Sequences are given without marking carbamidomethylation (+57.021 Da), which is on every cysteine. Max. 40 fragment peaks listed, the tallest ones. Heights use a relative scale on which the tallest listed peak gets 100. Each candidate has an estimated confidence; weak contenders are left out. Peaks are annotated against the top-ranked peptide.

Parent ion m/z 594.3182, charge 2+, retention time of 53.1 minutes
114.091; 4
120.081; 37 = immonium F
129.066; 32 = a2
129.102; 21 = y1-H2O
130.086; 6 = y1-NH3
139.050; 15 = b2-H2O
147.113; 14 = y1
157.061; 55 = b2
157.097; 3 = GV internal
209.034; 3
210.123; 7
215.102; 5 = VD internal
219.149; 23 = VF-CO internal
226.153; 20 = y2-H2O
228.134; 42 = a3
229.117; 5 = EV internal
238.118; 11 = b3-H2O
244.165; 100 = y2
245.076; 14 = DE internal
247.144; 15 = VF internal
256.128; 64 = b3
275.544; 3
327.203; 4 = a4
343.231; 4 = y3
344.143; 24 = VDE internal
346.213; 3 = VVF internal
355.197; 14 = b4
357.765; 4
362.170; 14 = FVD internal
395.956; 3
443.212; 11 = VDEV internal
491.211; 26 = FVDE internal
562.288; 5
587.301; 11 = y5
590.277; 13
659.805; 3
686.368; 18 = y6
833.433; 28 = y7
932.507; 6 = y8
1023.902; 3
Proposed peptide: (+42.01)-GGVVFVDEVPK, probability 0.85; alternatively none of these, probability 0.15
PTMs: acetylation on the N-terminus
Elemental formula: C55H86N12O17
Explained intensity: 93%
Bond coverage: 8 of 10
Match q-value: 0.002

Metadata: enzyme=trypsin. Instrument: Q Exactive, HCD.